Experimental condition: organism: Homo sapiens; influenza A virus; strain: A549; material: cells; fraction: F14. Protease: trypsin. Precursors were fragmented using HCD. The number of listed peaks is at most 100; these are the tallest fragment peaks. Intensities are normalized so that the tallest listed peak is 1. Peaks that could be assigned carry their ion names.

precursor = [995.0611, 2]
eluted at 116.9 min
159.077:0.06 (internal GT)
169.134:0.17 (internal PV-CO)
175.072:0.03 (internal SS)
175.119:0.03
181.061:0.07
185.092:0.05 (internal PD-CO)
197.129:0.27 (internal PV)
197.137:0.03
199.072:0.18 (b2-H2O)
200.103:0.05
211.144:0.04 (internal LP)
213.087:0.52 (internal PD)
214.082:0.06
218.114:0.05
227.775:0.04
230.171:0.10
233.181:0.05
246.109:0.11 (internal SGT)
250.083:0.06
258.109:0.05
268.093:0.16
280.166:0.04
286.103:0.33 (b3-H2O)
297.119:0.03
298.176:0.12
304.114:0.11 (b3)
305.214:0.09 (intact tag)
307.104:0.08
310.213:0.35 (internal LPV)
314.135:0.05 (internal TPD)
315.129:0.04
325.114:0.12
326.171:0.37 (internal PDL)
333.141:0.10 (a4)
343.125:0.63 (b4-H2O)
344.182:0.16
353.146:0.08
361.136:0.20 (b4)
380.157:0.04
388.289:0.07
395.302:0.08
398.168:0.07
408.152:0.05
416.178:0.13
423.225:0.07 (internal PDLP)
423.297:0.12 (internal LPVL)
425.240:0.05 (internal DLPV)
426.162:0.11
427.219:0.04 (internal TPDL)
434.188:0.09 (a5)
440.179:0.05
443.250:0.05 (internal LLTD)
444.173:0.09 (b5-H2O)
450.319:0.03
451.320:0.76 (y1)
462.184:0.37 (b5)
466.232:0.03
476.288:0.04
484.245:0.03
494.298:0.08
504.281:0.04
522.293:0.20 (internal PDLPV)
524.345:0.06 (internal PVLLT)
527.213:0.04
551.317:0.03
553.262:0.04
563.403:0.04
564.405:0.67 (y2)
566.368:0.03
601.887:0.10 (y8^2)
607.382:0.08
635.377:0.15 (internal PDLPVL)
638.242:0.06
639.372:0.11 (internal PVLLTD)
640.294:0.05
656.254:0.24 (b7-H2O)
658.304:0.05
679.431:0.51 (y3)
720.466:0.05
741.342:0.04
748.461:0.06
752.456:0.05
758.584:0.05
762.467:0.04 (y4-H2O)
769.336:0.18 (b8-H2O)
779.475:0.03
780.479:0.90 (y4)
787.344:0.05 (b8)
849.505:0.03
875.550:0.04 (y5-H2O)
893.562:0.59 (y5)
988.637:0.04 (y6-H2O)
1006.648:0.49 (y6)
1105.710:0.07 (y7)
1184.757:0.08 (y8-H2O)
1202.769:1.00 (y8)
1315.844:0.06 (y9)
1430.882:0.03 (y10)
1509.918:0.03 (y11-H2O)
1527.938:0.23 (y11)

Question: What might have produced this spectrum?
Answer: [Acetyl]-SSSGTPDLPVLLTDLK[TMTpro]
Assignment confidence: secure

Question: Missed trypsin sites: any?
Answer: No.

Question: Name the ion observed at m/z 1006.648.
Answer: The ion at m/z 1006.648 is y6, corresponding to the last 6 residues (LLTDLK), charge 1+.